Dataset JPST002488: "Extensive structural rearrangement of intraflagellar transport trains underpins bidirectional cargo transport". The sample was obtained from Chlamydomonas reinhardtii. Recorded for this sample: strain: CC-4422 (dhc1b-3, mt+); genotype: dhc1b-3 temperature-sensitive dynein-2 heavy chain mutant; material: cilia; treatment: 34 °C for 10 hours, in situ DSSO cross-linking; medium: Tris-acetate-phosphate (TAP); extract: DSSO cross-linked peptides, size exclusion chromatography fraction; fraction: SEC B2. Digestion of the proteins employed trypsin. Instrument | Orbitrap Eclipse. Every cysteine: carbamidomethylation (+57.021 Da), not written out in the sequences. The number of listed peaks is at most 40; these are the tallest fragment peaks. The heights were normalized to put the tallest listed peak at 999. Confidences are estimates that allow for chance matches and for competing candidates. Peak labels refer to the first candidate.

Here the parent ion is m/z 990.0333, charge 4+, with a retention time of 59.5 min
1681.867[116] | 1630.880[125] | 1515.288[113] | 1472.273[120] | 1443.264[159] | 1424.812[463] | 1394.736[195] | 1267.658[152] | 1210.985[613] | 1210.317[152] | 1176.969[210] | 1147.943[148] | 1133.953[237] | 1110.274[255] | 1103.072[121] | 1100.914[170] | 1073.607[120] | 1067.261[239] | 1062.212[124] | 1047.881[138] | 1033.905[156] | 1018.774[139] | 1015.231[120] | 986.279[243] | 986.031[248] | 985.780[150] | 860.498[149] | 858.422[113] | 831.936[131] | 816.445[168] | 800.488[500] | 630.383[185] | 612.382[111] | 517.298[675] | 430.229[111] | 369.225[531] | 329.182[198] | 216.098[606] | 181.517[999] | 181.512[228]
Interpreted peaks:
517.298	y5
630.383	y6 +I
800.488	y8 +GI
1424.812	y15
1033.905	y30³⁺
1210.317	y35³⁺
216.098	b2 +TN
329.182	b3 +L
430.229	b4 +T
858.422	b8
1267.658	b12
1443.264	b27²⁺
1515.288	b29²⁺ +GS
985.780	precursor-NH3⁴⁺
986.031	precursor-NH3⁴⁺ M+1
986.279	precursor-NH3⁴⁺ M+2
Hits:
1. TNLTEAEVGPVREQLAQALFDHIPVGVGSQGIIPTTAK (prob. 0.90)
Mods: none
Elemental formula: C175H286N48O56
Monoisotopic mass: 3956.1007 Da
Share of listed intensity explained: 43%
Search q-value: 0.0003
Order not shown by the fragments: T1-N2, E5-V8, G9-R12, E13-I23, P24-V27, G28-S29, G31-I32, P34-K38